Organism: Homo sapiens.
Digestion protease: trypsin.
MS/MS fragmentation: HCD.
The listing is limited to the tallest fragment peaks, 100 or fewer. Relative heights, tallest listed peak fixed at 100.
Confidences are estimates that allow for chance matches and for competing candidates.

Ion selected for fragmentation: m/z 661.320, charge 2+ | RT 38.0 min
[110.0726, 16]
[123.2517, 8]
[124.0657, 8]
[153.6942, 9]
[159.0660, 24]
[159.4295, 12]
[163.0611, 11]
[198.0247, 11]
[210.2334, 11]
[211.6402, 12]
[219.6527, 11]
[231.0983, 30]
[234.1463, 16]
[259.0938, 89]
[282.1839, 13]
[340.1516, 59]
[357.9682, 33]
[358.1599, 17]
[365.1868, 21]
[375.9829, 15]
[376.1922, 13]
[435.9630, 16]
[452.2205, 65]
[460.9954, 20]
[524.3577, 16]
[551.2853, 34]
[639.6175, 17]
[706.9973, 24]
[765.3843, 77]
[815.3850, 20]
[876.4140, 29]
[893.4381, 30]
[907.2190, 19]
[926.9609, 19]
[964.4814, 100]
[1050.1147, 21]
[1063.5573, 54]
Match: EEVAQN[Deamidated]VVSMSK, almost certain
Mods: deamidation on N6; Explained intensity: 62%; Bonds covered: 8 of 11; Measured neutral mass: 1320.625 Da; Order taken from the database: N6-V7, S11-K12
Explained peaks: 234.1463 [y_2 +SK], 365.1868 [y_3 +M], 452.2205 [y_4 +S], 551.2853 [y_5 +V], 765.3843 [y_7 +N[Deamidated]V], 893.4381 [y_8 +Q], 964.4814 [y_9 +A], 1063.5573 [y_10 +V], 259.0938 [b_2 +EE], 358.1599 [b_3 +V], 876.4140 [y_8-NH3], 340.1516 [b_3-H2O], 231.0983 [a_2]